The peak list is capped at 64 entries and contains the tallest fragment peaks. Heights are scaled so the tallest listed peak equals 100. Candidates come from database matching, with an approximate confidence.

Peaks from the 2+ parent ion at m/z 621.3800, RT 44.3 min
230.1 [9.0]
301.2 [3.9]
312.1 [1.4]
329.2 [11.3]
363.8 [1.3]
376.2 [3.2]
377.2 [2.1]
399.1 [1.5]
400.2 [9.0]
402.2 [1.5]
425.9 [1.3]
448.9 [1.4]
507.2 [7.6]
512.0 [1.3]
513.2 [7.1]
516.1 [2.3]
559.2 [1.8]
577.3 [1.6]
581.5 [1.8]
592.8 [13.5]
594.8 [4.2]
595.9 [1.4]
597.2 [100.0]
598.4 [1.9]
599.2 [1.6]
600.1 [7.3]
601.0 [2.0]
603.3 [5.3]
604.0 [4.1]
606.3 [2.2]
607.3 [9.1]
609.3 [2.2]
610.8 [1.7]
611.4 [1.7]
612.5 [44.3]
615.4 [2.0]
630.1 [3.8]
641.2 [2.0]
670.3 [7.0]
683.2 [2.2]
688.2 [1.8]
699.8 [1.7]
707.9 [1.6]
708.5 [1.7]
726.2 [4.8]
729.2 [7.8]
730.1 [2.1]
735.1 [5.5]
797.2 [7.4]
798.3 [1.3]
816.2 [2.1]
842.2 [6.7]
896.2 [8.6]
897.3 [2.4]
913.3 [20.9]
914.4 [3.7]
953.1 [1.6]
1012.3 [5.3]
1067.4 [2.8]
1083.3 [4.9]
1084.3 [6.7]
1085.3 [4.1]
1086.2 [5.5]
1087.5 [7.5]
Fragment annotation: 301.2 (a1), 329.2 (b1), 400.2 (b2), 513.2 (b3), 516.1 (y5), 612.5 (precursor-18(2+)), 630.1 (y6), 726.2 (b5), 729.2 (y7), 730.1 (y7+i), 797.2 (b6), 798.3 (b6+i), 842.2 (y8), 896.2 (b7 or y9-17), 913.3 (y9), 914.4 (y9+i), 1067.4 (b9)
Putative peptide: (tmt)-VAIVNAVGNR 0.99
Modified residues: a TMT 6/10/11-plex tag on the N-terminus | Formula: C51[13C]4H97N16[15N]O15 | Theoretical neutral mass: 1240.7455 Da | Mass error: -0.0 ppm | Matched intensity: 36% | Order not fixed by the main ion series: V7-N9

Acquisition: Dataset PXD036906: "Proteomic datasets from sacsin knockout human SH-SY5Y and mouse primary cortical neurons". The material is from Mus musculus. Digestion: trypsin. For these spectra the fragmentation method was CID. MS2 resolution: low (0.5 m/z tolerance).